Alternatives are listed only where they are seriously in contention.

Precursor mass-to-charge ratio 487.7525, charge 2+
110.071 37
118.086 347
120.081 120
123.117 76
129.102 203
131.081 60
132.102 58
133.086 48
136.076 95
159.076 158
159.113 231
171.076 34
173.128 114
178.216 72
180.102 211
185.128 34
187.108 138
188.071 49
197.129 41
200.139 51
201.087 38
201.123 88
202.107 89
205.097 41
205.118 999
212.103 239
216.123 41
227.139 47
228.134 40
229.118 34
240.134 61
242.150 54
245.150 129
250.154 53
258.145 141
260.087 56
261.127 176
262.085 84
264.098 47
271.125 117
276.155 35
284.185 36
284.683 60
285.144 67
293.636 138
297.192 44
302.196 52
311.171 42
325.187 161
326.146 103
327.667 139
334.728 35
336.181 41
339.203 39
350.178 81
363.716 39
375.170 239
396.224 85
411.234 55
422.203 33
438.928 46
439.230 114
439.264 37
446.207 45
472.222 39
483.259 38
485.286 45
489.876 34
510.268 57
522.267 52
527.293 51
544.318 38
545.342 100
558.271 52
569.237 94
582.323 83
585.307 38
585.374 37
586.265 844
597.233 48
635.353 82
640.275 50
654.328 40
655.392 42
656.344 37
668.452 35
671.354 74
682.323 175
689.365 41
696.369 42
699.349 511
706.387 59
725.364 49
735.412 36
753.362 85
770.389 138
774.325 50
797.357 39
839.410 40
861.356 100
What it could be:
#1 LM[Oxidation]NPNIASV, probability 99%
Mods: oxidation on M2 | Elemental formula: C41H71N11O14S | Calculated monoisotopic mass: 973.4903 Da | Mass error: +0.2 ppm | Intensity explained: 58% | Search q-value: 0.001 | Protein: Carbamoyl-phosphate synthase [ammonia], mitochondrial (CPS1, P31327) | Protein's organism: Homo sapiens | Stretches of unproven order: L1-M2
Interpreted peaks: 118.086 is y1 | 131.081 is AS-CO internal | 159.076 is AS internal | 185.128 is IA internal | 187.108 is y2-H2O | 197.129 is b2-CH4SO | 200.139 is NI-CO internal | 205.118 is y2 | 212.103 is NP internal | 228.134 is NI internal | 258.145 is y3-H2O | 261.127 is b2 | 262.085 is M[Oxidation]N internal | 276.155 is y3 | 311.171 is b3-CH4SO | 325.187 is PNI internal | 326.146 is NPN internal | 375.170 is b3 | 396.224 is PNIA internal | 439.230 is NPNI internal | 472.222 is b4 | 483.259 is PNIAS internal | 522.267 is b5-CH4SO | 558.271 is a5 | 569.237 is b5-NH3 | 582.323 is y6-H2O | 586.265 is b5 | 635.353 is b6-CH4SO | 671.354 is a6 | 682.323 is b6-NH3 | 696.369 is y7-H2O | 699.349 is b6 | 706.387 is b7-CH4SO | 753.362 is b7-NH3 | 770.389 is b7 | 839.410 is b8-H2O

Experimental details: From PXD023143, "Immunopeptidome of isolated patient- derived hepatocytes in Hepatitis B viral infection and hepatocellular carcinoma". Organism: Homo sapiens. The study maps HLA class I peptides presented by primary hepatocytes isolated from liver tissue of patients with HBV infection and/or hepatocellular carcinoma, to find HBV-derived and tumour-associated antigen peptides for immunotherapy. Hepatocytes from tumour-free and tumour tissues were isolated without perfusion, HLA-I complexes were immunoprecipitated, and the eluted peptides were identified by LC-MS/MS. Recorded for this sample: extract: HLA-I bound peptides (immunoprecipitation). Enzyme: none (no digestion step). Mass spectrometer Orbitrap Fusion Lumos, fragmentation HCD.